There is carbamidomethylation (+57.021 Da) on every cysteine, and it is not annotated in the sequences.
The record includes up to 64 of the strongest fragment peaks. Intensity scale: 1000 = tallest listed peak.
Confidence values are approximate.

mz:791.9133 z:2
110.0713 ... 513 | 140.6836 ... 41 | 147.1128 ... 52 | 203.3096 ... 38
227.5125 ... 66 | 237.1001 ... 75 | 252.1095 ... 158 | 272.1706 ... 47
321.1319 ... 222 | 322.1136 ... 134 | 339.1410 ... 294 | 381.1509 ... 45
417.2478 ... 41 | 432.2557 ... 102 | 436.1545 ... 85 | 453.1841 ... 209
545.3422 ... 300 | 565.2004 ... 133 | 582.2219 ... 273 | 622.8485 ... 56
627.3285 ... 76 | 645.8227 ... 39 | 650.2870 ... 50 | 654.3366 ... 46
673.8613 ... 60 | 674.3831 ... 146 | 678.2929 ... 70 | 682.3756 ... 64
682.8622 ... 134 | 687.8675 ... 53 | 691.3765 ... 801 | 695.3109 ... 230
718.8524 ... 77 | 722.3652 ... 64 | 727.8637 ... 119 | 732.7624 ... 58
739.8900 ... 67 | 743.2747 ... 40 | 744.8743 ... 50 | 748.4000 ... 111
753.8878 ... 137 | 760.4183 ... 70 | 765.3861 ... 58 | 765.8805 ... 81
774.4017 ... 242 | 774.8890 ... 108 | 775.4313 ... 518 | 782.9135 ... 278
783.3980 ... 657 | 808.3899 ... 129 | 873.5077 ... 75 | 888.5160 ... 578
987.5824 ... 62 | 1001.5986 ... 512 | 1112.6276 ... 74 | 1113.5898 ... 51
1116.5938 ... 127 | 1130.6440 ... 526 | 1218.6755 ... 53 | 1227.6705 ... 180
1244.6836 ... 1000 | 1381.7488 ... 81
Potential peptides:
  SNHNELLTEIREK [firm]
Precursor error: +0.6 ppm; Matched intensity: 82%; Protein match: ATP synthase subunit alpha, mitochondrial (ATP1, P07251); Protein's organism: Saccharomyces cerevisiae
What each peak is: 147.11 y1, 432.26 y3, 545.34 y4, 674.38 y5, 775.43 y6, 888.52 y7, 1001.60 y8, 1130.64 y9, 1244.68 y10, 622.85 y10^2+, 1381.75 y11, 691.38 y11^2+, 748.40 y12^2+, 339.14 b3, 453.18 b4, 582.22 b5, 695.31 b6, 808.39 b7, 654.34 b11^2+, 718.85 b12^2+, 1112.63 y9-18, 1227.67 y10-17, 682.38 y11-18^2+, 682.86 y11-17^2+, 739.89 y12-17^2+, 321.13 b3-18, 322.11 b3-17, 436.15 b4-17, 565.20 b5-17, 678.29 b6-17, 645.82 b11-17^2+, 782.91 parent-18^2+, 783.40 parent-17^2+, 252.11 internal-NH, 381.15 internal-HNE, 110.07 imm. H

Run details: The sample derives from Saccharomyces cerevisiae. Recorded for this sample: material: mitochondria. The proteins underwent trypsin digestion. Source instrument: Orbitrap Exploris 480.